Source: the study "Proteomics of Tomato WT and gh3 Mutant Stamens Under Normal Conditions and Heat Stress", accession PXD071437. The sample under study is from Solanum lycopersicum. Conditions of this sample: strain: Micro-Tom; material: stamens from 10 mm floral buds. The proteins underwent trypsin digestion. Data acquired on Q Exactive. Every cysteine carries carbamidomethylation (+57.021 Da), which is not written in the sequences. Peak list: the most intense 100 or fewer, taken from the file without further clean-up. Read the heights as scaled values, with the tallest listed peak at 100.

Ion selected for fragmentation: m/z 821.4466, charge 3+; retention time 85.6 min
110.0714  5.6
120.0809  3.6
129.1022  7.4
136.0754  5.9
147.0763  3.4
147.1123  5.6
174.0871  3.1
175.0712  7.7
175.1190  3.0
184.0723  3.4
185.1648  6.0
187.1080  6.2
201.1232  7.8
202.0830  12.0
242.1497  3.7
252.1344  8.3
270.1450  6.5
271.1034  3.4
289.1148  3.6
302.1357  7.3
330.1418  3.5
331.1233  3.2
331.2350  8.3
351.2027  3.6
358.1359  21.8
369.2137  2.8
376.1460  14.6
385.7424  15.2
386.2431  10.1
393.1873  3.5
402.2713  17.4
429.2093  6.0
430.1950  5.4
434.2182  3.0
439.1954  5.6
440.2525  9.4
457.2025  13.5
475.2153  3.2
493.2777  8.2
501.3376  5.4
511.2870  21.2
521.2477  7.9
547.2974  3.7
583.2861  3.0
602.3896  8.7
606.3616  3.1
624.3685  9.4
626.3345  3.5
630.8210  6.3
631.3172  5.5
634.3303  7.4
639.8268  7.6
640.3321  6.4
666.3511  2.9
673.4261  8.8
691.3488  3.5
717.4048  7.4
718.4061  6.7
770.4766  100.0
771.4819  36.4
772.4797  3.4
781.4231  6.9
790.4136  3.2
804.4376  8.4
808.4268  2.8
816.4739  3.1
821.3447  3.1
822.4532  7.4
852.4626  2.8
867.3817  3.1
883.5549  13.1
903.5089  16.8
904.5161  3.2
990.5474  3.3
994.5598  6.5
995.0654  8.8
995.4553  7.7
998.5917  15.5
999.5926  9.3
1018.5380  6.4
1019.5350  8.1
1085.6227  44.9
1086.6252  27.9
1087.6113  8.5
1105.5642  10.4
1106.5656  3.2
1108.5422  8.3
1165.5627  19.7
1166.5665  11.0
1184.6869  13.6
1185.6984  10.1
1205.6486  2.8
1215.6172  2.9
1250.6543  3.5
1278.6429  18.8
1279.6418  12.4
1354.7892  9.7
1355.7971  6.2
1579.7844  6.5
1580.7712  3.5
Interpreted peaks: 770.4766 [y8], 1085.6227 [y11], 771.4819 [y8 M+1], 1086.6252 [y11 M+1], 358.1359 [b4-H2O], 511.2870 [internal PATVAA], 1165.5627 [b12], 1278.6429 [b13], 402.2713 [y4], 998.5917 [y10], 385.7424 [y8++], 376.1460 [b4], 1184.6869 [y12], 457.2025 [b5-H2O], 883.5549 [y9], 1279.6418 [b13 M+1], 202.0830 [internal SN], 1166.5665 [b12 M+1], 386.2431 [y8++ M+1], 1185.6984 [y12 M+1], 1354.7892 [y14], 440.2525 [internal PATVA], 999.5926 [y10 M+1], 995.0654 [y20++ M+1], 673.4261 [y7], 602.3896 [y6], 1087.6113 [y22++], 1108.5422 [b11], 252.1344 [internal PAT-H2O], 331.2350 [y3], 201.1232 [internal TV], 175.0712 [b2], 995.4553 [b10], 639.8268 [b13++], 129.1022 [y1-H2O], 302.1357 [internal VSD], 1579.7844 [b16], 270.1450 [internal PAT], 994.5598 [y20++], 640.3321 [b13++ M+1], 630.8210 [b13-H2O++], 187.1080 [internal SV], 1355.7971 [y14 M+1], 110.0714 [imm(H)], 147.1123 [y1], 631.3172 [b13-H2O++ M+1], 501.3376 [y5], 547.2974 [internal PAHQL], 242.1497 [internal QL], 289.1148 [b3], 1250.6543 [a13], 393.1873 [internal SPAH], 772.4797 [y8 M+2], 271.1034 [b3-H2O], 147.0763 [a2], 184.0723 [internal SN-H2O], 475.2153 [b5], 174.0871 [internal SN-CO], 434.2182 [internal PAHQ], 583.2861 [b12++], 369.2137 [internal PATV]
Match: SSNSVSPAHQLGLVSDLPATVAAIK
Reliability: firm
Modifications: none | Elemental formula: C107H180N30O36 | Share of listed intensity explained: 77% | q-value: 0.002 | Species: Solanum lycopersicum | Precursor neutral mass: 2461.318 Da | Cleavage: one end was not made by the enzyme